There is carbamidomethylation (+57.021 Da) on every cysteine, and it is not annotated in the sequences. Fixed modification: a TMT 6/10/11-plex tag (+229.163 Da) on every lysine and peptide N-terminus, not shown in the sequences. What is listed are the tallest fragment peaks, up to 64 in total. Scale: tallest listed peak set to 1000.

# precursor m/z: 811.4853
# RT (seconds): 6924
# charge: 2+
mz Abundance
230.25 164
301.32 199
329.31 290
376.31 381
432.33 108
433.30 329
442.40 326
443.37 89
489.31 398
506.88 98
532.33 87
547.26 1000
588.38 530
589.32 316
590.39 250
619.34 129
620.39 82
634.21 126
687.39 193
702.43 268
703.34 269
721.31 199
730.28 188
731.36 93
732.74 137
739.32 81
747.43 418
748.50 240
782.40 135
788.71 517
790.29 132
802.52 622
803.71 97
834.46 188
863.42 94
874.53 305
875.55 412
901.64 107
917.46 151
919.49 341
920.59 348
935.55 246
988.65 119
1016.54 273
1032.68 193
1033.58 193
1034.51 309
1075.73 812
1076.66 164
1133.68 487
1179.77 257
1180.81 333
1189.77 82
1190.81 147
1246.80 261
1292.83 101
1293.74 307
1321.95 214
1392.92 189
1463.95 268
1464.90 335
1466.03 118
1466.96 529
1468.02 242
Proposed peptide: AMDSSLTVVLK
Estimated probability: 0.99
Mods: only the fixed ones
Error: +2.1 ppm
Intensity explained: 47%
Bonds covered: 10 of 10
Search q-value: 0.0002
Protein match: Translation initiation factor eIF2B subunit gamma (PAPYR_3727, A0ABQ8ULD3)
Position in protein: 140-150
Order not fixed by the main ion series: none
Assigned peaks: 301.32 b1, 376.31 y1, 432.33 b2, 489.31 y2, 547.26 b3, 588.38 y3, 634.21 b4, 687.39 y4, 703.34 b5-H2O, 721.31 b5, 788.71 y5, 802.52 precursor-H2O^2, 834.46 b6, 901.64 y6, 917.46 b7-H2O, 935.55 b7, 988.65 y7, 1016.54 b8-H2O, 1034.51 b8, 1075.73 y8, 1076.66 y8+i, 1133.68 b9, 1190.81 y9, 1246.80 b10

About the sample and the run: Sample organism: Paratrimastix pyriformis. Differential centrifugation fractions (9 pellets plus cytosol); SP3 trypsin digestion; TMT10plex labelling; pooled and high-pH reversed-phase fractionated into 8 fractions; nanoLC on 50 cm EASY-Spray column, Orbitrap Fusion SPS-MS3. Conditions of this sample: material: cells; tmt channels: differential centrifugation subcellular fractions (LOPIT). Proteins were cut into peptides with trypsin. The fragmentation method was CID, and the measurements were made on Orbitrap Fusion. Fragment m/z values are accurate only to about 0.5.